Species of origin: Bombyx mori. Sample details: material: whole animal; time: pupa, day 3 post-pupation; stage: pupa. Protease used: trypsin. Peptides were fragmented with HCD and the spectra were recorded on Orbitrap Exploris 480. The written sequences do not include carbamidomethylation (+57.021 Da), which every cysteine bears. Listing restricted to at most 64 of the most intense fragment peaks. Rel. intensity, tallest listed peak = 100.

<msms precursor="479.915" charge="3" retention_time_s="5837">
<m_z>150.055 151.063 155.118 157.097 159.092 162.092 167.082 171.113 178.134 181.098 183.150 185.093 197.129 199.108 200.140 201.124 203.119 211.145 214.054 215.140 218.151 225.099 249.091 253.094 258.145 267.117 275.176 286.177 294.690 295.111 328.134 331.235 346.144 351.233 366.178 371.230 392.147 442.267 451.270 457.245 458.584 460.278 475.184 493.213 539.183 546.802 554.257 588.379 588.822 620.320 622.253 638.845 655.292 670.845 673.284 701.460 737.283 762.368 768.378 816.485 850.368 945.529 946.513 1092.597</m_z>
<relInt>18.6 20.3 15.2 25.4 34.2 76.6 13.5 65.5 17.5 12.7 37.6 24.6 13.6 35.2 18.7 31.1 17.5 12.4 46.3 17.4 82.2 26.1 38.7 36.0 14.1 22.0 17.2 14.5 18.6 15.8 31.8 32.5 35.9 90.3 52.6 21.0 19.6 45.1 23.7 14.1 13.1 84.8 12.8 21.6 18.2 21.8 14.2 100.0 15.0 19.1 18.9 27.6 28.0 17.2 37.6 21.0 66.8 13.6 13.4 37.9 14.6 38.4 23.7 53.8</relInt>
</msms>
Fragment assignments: 218.151 (y2), 331.235 (y3), 460.278 (y4), 588.379 (y5), 294.690 (y5++), 701.460 (y6), 351.233 (y6++), 816.485 (y7), 945.529 (y8), 1092.597 (y9), 546.802 (y9++), 620.320 (y10++), 670.845 (y11++), 199.108 (b2), 346.144 (b3), 493.213 (b4), 622.253 (b5), 737.283 (b6), 850.368 (b7), 554.257 (b9++), 200.140 (y2-H2O), 201.124 (y2-NH3), 442.267 (y4-H2O), 286.177 (y5-NH3++), 638.845 (y11-CH4SO++), 181.098 (b2-H2O), 328.134 (b3-H2O), 673.284 (b6-CH4SO), 171.113 (a2), 458.584 (prec-CH4SO+++), 249.091 (TM[Oxidation] internal), 258.145 (KE internal), 267.117 (M[Oxidation]F-CO internal), 295.111 (M[Oxidation]F internal), 371.230 (IKE internal), 392.147 (FED internal), 539.183 (M[Oxidation]FED internal)
Top hit: PTM[Oxidation]FEDIKEIAK - confident, 99%
Modifications: oxidation on M3
Formula: C64H104N14O21S
Share of listed intensity explained: 66%
Backbone bonds with an ion: 10 of 11
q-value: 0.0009
Cleavage: one end was not made by the enzyme
Stretches of unproven order: A11-K12